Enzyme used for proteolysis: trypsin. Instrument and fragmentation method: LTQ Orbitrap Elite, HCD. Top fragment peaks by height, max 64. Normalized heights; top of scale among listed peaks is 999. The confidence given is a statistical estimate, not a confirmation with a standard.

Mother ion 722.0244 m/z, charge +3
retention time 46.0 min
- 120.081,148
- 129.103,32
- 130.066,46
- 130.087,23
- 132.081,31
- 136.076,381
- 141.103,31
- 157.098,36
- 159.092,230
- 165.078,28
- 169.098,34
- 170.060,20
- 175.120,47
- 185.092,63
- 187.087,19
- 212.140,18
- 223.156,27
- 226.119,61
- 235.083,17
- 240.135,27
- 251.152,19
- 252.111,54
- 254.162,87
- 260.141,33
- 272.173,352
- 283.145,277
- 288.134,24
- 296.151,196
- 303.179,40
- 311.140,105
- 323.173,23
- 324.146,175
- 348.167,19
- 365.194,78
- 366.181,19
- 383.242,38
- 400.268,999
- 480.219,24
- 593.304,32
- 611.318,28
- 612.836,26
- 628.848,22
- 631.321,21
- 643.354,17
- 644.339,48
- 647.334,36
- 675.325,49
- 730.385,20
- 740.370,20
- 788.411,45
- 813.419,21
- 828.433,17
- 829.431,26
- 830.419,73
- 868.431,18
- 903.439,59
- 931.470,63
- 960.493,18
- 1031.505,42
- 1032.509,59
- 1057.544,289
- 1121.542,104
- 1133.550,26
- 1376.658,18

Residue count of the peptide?
Length: 17 residues.

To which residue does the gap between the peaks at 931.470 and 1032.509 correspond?
They sit 101.039 apart, and that matches threonine (T) (residue mass 101.048).

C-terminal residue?
It is lysine (K).

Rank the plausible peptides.
1. YFLNHIDQTTTWQ[+0.9840]DPRK, 0.95

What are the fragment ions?
400.268 y3+, 644.339 y5+, 830.419 y6+, 931.470 y7+, 1032.509 y8+, 1133.550 y9+, 631.321 y10++, 1376.658 y11+, 311.140 b2+, 675.325 b5+, 788.411 b6+, 903.439 b7+, 1031.505 b8+, 129.103 y1-H2O+, 130.087 y1-NH3+, 383.242 y3-NH3+, 283.145 a2+, 647.334 a5+, 223.156 internal HI-CO, 251.152 internal HI, 252.111 internal NH, 254.162 internal PR, 260.141 internal TW-CO, 288.134 internal TW, 365.194 internal LNH, 366.181 internal HID, 480.219 internal NHID, 120.081 Imm-F, 136.076 Imm-Y, 159.092 Imm-W

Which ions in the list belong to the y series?
y3, y5, y6, y7, y8, y9, y10 and y11.

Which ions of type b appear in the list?
b2, b5, b6, b7 and b8.

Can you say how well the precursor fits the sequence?
The calculated value is m/z 722.0201, and the resulting error is +5.9 ppm.

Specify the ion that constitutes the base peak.
m/z 400.268 is labelled y3+, which refers to the last 3 residues (PRK), charge 1+.